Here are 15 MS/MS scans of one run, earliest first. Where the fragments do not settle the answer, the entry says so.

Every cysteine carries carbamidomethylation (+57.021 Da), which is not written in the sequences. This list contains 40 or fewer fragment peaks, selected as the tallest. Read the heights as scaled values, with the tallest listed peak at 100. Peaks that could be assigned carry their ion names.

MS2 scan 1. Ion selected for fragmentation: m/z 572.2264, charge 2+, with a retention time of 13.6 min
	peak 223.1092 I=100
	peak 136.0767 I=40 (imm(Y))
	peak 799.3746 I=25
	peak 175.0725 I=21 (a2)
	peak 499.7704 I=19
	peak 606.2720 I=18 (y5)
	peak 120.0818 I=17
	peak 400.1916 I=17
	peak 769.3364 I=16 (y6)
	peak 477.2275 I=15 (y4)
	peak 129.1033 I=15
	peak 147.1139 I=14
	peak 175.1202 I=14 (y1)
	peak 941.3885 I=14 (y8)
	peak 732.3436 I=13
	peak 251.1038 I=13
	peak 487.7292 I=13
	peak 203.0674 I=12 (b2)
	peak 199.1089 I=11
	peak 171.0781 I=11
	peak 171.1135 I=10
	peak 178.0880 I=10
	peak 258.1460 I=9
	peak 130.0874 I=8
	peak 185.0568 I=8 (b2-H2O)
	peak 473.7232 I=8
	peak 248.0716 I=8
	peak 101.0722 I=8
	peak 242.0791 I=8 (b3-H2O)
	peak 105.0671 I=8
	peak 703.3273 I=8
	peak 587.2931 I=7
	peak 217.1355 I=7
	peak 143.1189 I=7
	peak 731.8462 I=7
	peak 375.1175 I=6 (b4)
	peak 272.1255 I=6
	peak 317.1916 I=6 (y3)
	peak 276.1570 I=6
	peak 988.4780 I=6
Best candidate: DSGDYECAAR
Chance of being right: 99%

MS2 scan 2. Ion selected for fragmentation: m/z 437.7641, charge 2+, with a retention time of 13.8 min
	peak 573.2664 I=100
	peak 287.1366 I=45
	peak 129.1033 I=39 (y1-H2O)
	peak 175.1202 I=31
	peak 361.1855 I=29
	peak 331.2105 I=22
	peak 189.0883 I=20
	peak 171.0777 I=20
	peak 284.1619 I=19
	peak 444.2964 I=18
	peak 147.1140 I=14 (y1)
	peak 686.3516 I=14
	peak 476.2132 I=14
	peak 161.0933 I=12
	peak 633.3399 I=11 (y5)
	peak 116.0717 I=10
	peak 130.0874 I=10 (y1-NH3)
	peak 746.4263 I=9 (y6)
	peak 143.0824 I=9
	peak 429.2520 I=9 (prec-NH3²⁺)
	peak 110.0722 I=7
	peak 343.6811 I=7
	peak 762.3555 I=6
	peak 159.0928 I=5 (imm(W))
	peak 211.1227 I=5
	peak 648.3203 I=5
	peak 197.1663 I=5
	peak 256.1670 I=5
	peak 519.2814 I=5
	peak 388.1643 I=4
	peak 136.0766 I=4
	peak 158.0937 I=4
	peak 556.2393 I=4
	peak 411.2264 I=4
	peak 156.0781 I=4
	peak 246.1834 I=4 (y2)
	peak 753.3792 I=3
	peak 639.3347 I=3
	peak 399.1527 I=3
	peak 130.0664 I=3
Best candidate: KINSWVK
Chance of being right: 90%
Looks chimeric with: STLPDADR (2+), giving y1 at 175.1202 | b2 at 189.0883 | y3 at 361.1855 | y4 at 476.2132 | y5 at 573.2664 | y6 at 686.3516

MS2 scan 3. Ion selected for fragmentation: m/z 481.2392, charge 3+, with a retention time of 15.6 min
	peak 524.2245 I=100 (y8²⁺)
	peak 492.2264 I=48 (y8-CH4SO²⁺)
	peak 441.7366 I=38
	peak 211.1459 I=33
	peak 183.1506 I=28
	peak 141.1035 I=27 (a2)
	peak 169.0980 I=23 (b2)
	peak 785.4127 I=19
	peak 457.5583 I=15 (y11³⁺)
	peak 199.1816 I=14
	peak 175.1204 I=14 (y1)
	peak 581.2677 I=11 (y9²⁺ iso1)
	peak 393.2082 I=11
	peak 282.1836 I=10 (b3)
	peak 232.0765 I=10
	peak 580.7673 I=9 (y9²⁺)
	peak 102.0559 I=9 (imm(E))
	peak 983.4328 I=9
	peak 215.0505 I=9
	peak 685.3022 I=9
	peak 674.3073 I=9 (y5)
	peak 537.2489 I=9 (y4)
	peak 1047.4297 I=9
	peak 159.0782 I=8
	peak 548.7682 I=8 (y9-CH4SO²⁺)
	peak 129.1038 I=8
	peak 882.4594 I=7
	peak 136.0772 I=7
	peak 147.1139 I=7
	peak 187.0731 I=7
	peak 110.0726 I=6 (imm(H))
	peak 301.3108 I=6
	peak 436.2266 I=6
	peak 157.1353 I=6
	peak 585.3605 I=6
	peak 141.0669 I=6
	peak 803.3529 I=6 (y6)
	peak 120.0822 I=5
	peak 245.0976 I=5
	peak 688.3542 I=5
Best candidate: APLIPM[Oxidation]EHCTTR
Chance of being right: 99%

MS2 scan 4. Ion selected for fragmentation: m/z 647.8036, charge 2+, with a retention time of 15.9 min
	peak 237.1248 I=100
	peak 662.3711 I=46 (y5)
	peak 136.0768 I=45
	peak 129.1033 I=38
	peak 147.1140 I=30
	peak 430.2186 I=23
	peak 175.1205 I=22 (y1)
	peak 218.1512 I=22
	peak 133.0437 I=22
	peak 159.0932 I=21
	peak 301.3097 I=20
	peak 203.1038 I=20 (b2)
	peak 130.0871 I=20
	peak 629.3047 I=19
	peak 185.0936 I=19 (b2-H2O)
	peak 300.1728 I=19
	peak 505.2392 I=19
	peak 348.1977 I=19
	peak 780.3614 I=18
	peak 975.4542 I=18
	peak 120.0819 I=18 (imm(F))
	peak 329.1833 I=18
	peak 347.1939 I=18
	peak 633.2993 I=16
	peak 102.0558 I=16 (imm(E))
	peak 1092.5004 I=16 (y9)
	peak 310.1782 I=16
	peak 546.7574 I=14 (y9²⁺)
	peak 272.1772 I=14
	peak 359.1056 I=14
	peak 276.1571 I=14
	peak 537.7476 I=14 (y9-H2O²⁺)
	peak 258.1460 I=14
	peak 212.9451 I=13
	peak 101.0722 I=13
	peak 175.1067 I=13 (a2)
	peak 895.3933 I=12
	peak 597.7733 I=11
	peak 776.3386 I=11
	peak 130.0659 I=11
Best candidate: TTEADDPFKDR
Chance of being right: 90%

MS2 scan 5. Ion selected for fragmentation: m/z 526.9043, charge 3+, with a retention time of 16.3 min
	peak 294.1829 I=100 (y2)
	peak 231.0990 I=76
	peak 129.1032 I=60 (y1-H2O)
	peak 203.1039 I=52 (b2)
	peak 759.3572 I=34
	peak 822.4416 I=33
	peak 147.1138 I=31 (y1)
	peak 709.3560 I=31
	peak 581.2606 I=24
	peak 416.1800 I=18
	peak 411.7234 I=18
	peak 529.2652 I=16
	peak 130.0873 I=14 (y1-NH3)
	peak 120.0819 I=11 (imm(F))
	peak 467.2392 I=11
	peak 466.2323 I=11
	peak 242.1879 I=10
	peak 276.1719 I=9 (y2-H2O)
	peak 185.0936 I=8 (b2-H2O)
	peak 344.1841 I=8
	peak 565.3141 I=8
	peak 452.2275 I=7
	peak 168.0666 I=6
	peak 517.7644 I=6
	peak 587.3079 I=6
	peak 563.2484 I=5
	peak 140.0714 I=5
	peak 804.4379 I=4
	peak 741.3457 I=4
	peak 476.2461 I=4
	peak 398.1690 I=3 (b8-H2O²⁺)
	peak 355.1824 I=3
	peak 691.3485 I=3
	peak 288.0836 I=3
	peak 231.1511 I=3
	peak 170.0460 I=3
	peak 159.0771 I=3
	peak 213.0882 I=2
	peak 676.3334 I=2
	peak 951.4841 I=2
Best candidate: TTANCGAHDELDFK
Chance of being right: 60%

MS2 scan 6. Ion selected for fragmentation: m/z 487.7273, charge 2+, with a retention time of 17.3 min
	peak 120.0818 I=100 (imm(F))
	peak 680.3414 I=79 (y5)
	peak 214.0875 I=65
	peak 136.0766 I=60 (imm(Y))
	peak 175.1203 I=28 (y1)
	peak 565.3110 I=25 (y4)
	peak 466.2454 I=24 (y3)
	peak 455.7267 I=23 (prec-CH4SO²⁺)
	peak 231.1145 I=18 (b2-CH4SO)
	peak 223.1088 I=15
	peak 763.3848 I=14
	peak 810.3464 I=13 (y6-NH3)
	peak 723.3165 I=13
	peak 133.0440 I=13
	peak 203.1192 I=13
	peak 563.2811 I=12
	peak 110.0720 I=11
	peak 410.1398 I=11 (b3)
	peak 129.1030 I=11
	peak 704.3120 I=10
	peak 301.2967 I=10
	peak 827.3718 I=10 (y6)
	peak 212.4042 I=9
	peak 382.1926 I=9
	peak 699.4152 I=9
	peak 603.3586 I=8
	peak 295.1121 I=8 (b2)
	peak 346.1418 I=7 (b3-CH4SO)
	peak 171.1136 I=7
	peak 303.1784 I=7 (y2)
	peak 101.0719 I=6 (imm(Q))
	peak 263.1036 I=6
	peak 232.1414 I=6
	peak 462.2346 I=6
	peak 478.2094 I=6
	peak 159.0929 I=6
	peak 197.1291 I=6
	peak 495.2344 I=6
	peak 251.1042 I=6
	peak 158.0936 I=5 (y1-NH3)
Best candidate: FM[Oxidation]DVYQR
Chance of being right: 99%

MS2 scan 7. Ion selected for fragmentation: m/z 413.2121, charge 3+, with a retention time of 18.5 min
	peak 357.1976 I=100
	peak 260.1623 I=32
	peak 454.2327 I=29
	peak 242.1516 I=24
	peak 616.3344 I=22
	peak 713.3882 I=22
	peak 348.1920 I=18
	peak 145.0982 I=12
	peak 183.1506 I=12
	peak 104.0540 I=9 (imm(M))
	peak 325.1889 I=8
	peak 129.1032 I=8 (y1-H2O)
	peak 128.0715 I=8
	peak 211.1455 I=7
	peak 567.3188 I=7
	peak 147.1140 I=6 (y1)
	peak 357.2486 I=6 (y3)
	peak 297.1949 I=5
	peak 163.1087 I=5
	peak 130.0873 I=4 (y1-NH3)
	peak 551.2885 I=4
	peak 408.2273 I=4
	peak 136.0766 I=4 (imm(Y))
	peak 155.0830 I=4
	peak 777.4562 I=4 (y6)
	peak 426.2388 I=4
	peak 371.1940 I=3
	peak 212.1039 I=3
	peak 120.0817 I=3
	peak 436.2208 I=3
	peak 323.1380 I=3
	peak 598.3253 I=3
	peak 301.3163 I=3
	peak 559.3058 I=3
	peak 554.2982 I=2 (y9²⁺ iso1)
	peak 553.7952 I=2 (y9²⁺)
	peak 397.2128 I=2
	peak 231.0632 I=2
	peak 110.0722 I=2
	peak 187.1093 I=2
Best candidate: MDDVYKEPLK
Chance of being right: 90%

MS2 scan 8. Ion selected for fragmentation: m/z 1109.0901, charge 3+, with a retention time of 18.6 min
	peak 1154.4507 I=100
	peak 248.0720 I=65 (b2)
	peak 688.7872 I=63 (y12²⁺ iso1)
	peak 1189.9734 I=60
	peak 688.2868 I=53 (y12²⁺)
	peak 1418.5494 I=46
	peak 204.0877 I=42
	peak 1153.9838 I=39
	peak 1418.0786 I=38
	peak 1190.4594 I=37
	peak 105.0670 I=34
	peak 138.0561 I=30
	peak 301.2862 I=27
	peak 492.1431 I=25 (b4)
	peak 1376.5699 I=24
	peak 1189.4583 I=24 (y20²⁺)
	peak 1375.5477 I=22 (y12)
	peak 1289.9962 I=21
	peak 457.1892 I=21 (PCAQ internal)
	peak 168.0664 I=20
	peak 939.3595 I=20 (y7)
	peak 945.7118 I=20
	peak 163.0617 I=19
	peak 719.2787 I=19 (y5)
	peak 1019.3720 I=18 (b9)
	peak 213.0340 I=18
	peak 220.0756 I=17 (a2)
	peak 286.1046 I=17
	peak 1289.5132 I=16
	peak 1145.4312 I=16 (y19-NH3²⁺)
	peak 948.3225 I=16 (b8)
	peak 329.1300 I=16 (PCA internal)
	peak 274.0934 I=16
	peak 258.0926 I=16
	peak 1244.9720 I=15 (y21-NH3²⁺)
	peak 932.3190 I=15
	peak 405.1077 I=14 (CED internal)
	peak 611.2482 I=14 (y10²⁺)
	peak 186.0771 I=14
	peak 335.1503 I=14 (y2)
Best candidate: SCEDPCAQAPCEQQCEPGGPQGYSCHCR
Chance of being right: 90%

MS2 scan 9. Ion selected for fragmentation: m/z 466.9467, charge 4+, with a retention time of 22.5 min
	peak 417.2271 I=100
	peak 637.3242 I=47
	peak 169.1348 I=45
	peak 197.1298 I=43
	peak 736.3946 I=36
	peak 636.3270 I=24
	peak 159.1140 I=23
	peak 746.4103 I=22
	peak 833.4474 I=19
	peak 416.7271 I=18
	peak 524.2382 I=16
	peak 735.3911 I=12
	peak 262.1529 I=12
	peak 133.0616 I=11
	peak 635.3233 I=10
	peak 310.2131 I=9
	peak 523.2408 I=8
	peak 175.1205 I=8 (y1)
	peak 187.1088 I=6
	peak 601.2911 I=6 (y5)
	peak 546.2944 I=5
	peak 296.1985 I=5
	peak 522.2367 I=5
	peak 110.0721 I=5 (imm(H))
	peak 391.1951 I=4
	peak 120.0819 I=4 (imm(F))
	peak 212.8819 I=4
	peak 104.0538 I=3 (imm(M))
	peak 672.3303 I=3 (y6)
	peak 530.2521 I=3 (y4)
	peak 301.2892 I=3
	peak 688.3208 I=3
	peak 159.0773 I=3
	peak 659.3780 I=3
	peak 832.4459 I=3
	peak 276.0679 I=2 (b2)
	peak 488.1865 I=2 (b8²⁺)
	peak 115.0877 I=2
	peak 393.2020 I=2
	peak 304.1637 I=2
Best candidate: DCASHFEQM[Oxidation]AAASMHR
Chance of being right: 90%

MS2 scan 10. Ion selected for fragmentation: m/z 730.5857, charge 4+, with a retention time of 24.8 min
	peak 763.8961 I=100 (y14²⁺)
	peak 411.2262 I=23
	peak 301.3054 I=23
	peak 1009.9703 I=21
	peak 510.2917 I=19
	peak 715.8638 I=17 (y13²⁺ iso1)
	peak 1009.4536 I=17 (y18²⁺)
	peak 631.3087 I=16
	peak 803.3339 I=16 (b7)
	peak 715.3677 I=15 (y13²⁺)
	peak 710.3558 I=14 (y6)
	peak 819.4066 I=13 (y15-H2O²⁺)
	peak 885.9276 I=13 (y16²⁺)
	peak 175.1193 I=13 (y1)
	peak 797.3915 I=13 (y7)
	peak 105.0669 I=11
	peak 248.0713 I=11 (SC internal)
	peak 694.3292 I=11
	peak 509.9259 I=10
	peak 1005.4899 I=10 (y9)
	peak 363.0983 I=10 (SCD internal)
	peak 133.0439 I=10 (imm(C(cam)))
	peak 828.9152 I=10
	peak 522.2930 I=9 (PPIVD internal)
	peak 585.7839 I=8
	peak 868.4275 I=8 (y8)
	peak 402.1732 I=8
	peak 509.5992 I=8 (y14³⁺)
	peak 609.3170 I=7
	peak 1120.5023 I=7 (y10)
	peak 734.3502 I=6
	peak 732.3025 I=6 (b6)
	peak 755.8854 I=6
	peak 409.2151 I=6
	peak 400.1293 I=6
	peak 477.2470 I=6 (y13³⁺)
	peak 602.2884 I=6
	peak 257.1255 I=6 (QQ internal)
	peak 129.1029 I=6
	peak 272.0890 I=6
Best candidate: SDQQCLAVSCDEPPIVDHASPETAHR
Chance of being right: 90%

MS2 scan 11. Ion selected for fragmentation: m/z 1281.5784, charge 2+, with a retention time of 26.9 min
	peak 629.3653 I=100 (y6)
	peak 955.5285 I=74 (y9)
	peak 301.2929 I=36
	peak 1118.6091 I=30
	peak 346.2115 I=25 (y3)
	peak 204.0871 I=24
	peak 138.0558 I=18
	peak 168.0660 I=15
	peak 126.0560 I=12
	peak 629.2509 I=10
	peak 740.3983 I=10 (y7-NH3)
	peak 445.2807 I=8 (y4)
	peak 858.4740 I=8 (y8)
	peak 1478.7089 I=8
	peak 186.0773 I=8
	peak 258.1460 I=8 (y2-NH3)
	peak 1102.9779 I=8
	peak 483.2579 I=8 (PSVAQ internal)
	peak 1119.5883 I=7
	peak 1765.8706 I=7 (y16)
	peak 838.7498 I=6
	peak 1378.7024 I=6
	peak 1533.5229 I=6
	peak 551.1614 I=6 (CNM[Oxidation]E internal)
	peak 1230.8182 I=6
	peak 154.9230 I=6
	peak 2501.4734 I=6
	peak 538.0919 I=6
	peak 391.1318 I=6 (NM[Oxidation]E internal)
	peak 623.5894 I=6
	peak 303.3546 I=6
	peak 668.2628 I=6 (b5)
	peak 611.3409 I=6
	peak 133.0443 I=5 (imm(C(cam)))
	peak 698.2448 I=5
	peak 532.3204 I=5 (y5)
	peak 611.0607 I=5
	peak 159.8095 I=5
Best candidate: VFCNM[Oxidation]ETGETCVYPTQPSVAQK
Chance of being right: 90%

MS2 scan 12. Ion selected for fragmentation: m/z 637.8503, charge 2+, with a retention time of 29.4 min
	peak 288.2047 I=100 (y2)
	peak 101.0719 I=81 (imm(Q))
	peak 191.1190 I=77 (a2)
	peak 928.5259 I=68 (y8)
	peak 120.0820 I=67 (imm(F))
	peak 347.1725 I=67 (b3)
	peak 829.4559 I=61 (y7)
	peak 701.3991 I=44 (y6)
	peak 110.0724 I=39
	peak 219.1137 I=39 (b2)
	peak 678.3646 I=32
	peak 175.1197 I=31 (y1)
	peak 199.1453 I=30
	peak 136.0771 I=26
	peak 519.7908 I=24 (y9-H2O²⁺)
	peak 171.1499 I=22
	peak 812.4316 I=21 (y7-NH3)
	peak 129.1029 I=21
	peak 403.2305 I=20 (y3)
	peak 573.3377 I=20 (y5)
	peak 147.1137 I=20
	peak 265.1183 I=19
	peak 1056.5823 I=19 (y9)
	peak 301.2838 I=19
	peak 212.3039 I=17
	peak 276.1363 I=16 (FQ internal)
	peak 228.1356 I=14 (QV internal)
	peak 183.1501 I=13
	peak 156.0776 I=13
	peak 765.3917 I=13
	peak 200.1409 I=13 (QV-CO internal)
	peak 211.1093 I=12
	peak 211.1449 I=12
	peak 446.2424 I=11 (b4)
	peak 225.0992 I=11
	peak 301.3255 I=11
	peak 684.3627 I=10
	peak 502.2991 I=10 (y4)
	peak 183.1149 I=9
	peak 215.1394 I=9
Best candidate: AFQVQQAVDLR
Chance of being right: 99%

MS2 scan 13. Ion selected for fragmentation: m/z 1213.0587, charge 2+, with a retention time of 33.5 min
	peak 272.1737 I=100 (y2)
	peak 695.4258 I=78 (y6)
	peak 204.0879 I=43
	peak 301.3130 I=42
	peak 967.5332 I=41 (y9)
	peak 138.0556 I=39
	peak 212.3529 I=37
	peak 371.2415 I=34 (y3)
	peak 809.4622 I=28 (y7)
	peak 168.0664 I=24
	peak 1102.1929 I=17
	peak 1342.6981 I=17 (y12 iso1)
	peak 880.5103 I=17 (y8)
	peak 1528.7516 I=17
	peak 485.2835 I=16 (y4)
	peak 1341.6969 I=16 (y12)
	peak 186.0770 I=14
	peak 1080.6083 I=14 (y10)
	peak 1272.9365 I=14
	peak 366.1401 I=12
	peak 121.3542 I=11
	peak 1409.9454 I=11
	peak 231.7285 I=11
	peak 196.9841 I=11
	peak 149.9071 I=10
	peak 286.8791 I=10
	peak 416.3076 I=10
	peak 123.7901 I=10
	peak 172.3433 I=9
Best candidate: VFCNM[Oxidation]ETGETCISANPLNVPR
Chance of being right: 90%

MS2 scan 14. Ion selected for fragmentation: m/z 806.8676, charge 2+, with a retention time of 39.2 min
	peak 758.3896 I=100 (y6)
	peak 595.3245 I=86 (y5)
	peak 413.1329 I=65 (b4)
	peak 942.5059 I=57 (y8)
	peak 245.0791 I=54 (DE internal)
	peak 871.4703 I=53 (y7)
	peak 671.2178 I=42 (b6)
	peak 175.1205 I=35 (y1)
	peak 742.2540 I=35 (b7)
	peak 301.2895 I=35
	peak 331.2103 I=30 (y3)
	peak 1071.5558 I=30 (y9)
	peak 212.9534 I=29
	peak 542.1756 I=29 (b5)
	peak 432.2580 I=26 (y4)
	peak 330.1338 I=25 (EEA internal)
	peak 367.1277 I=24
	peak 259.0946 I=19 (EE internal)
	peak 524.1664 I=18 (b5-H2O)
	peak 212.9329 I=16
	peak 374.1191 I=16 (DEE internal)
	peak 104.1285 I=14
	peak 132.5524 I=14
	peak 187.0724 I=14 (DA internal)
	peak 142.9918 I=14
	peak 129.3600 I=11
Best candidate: [Gln->pyro-Glu]-QDADEEALYYTGVR
Chance of being right: 99%

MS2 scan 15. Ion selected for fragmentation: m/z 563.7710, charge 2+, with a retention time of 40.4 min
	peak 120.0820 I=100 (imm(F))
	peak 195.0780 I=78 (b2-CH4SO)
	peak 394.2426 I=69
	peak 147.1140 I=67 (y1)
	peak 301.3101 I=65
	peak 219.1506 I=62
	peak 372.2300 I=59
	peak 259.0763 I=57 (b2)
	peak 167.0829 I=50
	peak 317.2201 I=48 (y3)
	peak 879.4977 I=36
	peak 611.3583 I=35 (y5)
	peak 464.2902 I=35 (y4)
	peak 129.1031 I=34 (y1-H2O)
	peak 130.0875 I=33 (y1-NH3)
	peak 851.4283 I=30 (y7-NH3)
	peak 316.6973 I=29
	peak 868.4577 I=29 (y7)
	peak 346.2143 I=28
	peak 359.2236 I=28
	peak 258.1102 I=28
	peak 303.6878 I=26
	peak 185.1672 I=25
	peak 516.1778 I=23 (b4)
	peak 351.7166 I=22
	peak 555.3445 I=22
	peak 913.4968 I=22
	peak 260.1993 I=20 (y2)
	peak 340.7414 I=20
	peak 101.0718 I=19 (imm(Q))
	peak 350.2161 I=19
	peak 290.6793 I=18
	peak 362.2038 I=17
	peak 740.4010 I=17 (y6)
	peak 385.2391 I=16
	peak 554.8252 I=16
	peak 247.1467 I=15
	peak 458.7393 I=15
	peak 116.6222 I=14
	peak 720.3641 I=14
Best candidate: [Gln->pyro-Glu]-QM[Oxidation]QEFFGLK
Chance of being right: 99%

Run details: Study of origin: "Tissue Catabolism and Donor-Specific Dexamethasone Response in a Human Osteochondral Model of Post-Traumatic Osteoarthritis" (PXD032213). Taxonomy: Homo sapiens. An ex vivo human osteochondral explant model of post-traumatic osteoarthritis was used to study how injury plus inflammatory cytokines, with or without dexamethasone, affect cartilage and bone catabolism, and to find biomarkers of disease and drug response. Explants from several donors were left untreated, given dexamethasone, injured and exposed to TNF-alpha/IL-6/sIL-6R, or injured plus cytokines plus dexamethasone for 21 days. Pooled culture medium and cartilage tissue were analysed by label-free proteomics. Sample details: material: explant culture medium; clinical group: normal (Collins grade 0-1); treatment: mechanical injury + TNF-alpha/IL-6/sIL-6R; dose: 60% strain impact; 25 ng/mL TNF-alpha + 50 ng/mL IL-6 + 250 ng/mL sIL-6R; time: pooled medium days 3-21; medium: low-glucose phenol red-free DMEM. Digestion of the proteins employed trypsin. Spectra were acquired by HCD fragmentation; the instrument was Q Exactive HF-X.